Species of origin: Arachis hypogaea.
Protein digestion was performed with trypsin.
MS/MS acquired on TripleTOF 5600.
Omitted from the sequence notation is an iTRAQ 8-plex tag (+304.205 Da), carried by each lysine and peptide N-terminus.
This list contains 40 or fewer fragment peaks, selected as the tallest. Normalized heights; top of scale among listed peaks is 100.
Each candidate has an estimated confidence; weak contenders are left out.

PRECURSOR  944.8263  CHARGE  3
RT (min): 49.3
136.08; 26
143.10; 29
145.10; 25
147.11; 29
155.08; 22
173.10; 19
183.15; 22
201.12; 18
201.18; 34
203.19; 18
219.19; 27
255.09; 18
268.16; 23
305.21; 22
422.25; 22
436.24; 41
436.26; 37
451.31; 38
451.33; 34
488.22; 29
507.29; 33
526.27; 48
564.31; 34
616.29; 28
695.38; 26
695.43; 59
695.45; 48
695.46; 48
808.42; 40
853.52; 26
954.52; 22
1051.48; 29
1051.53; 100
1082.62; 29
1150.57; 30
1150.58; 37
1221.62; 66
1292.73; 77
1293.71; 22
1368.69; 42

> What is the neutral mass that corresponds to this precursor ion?
2831.457 Da = 3 × (m/z − 1.00728).

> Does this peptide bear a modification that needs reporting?
No, nothing to report.

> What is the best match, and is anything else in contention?
MAGPFQDVAFATPIGATSAPFK
Match confidence: 0.99

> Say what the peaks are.
305.21 cleaved tag; 451.31 y1; 507.29 b2; 564.31 b3; 695.45 y3; 808.42 b5; 853.52 y5; 1051.53 b7; 1082.62 y8; 1150.58 b8; 1221.62 b9; 1368.69 b10

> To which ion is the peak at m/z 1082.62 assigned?
The ion y8 gives the peak at m/z 1082.62; it corresponds to the last 8 residues (GATSAPFK), charge 1+.